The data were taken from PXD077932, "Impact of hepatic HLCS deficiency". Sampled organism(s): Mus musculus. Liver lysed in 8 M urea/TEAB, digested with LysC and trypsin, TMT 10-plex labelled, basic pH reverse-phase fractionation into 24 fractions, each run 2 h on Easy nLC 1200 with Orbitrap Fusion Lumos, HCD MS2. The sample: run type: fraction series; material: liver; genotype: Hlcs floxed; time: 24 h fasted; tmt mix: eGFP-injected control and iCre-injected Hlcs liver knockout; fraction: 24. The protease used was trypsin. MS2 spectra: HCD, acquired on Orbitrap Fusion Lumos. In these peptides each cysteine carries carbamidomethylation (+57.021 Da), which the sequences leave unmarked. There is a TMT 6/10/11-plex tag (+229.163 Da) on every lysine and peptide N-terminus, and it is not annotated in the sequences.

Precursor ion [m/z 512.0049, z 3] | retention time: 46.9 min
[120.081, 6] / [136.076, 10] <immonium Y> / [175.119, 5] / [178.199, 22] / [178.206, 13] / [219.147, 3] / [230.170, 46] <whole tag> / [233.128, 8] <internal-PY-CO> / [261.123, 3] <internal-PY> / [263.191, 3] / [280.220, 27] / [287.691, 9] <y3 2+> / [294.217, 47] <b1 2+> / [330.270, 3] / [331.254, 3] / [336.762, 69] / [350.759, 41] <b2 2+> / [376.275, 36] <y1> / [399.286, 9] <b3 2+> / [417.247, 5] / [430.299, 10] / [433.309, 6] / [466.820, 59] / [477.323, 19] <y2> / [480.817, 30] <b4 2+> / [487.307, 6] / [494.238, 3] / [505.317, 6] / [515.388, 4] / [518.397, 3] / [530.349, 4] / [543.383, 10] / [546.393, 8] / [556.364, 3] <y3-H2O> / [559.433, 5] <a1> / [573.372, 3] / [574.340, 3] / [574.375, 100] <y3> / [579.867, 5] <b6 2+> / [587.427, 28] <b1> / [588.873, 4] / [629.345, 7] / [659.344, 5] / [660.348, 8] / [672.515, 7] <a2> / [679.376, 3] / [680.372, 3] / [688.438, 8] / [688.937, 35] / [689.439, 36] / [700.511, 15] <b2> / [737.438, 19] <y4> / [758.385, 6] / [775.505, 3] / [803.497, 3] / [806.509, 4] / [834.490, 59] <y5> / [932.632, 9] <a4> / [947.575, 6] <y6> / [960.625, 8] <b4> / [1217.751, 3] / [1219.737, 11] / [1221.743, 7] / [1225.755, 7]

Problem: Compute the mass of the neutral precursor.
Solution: 1532.993 Da, which is the difference m/z − 1.00728 multiplied by 3.

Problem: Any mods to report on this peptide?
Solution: No, none to report.

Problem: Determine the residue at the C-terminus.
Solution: Lysine, K.

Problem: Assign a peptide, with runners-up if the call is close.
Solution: KIPYPTK
Confidence in the match: very strong

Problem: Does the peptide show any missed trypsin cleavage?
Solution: 1, located after K1.

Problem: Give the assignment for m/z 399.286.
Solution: The peak at m/z 399.286 is b3 2+: the first 3 residues (KIP), charge 2+.

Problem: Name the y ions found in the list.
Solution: y1, y2, y3, y4, y5 and y6.